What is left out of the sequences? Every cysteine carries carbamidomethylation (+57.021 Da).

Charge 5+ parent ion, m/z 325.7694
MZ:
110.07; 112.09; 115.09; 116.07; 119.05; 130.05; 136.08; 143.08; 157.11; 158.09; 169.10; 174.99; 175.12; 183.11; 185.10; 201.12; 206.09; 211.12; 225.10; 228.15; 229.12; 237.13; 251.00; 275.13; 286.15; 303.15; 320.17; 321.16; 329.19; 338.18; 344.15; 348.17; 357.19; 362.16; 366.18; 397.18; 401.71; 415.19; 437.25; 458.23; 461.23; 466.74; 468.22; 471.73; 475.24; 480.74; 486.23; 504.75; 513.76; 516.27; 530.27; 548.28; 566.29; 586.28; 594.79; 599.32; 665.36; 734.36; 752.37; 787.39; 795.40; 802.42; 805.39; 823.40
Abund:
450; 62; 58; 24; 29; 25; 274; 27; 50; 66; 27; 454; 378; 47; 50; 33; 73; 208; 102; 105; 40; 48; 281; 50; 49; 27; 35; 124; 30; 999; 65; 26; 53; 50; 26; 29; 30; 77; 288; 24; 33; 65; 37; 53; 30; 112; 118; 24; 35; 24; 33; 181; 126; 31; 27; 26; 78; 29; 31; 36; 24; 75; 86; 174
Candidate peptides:
* AREELSHHVEVYR (confidence 99%)
Modified residues: none; Monoisotopic mass: 1623.8118 Da; Intensity explained: 80%; Cleavages seen: 10 of 12; Species: Homo sapiens
Ion assignments:
338.18  y2+
110.07  immonium H
175.12  y1+
437.25  y3+
136.08  immonium Y
211.12  b2-NH3+
548.28  y4-H2O+
823.40  b7+
566.29  y4+
321.16  y2-NH3+
486.23  b4+
480.74  b8++
228.15  b2+
225.10  internal SH
805.39  b7-H2O+
665.36  y5+
415.19  internal REE
802.42  y6+
158.09  y1-NH3+
344.15  internal SHH-H2O
112.09  immonium R-NH3
357.19  b3+
471.73  b8-H2O++
362.16  internal SHH
157.11  y1-H2O+
275.13  internal HH
286.15  internal RE
237.13  internal HV
183.11  internal LS-H2O
229.12  internal VE
468.22  b4-H2O+
320.17  y2-H2O+
513.76  y8++
461.23  internal SHHV
530.27  b9++
201.12  internal LS
586.28  b10-NH3++
329.19  a3+
401.71  y6++
475.24  internal LSHH
397.18  internal REE-H2O
594.79  b10++
366.18  internal HVE
348.17  internal HVE-H2O
599.32  b5+
458.23  a4+
504.75  y8-H2O++

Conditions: The biological material was derived from Homo sapiens. The sample was digested using trypsin. Fragmentation by HCD.